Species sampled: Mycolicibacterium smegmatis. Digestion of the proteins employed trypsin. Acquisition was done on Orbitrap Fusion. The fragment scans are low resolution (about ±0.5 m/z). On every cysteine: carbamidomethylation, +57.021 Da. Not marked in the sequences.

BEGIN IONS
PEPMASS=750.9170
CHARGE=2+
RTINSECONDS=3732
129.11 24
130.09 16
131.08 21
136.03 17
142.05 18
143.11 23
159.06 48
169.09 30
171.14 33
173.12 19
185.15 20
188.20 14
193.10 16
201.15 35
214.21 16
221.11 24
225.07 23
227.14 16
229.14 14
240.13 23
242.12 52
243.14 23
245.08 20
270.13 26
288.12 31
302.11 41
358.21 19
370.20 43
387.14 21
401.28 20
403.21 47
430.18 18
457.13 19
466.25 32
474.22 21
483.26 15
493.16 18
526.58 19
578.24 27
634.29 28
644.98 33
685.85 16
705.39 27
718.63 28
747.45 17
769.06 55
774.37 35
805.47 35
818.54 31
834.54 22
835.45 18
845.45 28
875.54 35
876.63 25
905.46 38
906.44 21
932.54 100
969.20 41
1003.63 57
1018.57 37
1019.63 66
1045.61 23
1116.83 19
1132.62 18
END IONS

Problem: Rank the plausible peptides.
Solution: LQQLLAEAGTSLEK (99%)

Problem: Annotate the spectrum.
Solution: 129.11: y(1)-H2O; 214.21: a(2); 225.07: b(2)-NH3; 242.12: b(2); 370.20: b(3); 466.25: b(4)-NH3; 483.26: b(4); 634.29: y(6); 705.39: y(7); 834.54: y(8); 905.46: y(9); 906.44: y(9) 13C; 1018.57: y(10)

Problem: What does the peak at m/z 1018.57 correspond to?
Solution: The ion y(10) accounts for m/z 1018.57: the last 10 residues (LAEAGTSLEK), charge 1+.

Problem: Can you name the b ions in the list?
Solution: b2, b3 and b4.